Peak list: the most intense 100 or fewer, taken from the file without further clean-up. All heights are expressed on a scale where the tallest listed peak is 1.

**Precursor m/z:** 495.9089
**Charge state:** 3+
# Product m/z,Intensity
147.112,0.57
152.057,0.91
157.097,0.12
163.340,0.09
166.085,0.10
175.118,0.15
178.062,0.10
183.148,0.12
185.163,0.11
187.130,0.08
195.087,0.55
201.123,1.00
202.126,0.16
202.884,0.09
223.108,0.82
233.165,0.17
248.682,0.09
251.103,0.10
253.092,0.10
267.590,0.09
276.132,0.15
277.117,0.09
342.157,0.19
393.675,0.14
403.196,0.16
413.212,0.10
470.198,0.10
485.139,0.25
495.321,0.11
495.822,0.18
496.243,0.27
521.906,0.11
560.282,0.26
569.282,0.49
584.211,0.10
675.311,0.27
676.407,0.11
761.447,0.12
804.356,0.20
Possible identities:
1. GHFIGGLEFDHEK: 98%
Monoisotopic mass: 1484.7048 Da
Precursor error: +0.0 ppm
Matched intensity: 28%
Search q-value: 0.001
From protein: Structural maintenance of chromosomes protein 6 homolog smc-6 (smc-6, G5EG17)
Position in protein: 986-998
Order taken from the database: G1-H2, I4-G6, F9-D10, H11-E12
Peak identities:
* 147.112 = y1
* 413.212 = y3
* 675.311 = y5
* 804.356 = y6
* 195.087 = b2
* 342.157 = b3
* 569.282 = b6
* 393.675 = y6-18^2+

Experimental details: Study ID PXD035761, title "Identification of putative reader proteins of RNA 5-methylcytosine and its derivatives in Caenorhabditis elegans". Sample species: Caenorhabditis elegans. The peptides come from proteins digested with trypsin. Source instrument: Q Exactive. The software merged each recognised isotope cluster into one peak at charge 1.